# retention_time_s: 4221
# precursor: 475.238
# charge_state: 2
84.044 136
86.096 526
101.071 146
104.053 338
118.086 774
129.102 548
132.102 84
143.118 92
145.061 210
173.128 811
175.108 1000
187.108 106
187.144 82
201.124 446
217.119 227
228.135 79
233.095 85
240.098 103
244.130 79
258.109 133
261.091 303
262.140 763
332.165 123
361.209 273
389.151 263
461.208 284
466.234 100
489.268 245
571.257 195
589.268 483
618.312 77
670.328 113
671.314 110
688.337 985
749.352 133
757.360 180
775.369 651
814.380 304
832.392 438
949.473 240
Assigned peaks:
84.044 imm. E-H2O
86.096 imm. L/I
101.071 imm. Q
104.053 imm. M
118.086 y1
145.061 internal SG
173.128 a2
175.108 y2
187.108 internal VS
201.124 b2
228.135 internal QV
233.095 internal ME-CO
240.098 internal EQ-H2O
244.130 y3-H2O
258.109 internal EQ
261.091 internal ME
262.140 y3
332.165 b3
361.209 y4
389.151 internal MEQ
461.208 b4
466.234 p-H2O++
489.268 y5
571.257 b5-H2O
589.268 b5
618.312 y6
670.328 b6-H2O
671.314 b6-NH3
688.337 b6
749.352 y7
757.360 b7-H2O
775.369 b7
814.380 b8-H2O
832.392 b8
949.473 p
Peptide matches:
1) SLMEQVSGV: 99%
Elemental formula: C39H68N10O15S; Bond coverage: 7 of 8; Source protein: Insulin receptor substrate 2 (IRS2, Q9Y4H2); Location: 1109-1117; Species: Homo sapiens; Measured neutral mass: 948.461 Da; Residues the ladder does not order: S1-L2

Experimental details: organism=Homo sapiens. The analysis was done without digesting the sample with a protease. The data come from Orbitrap Fusion.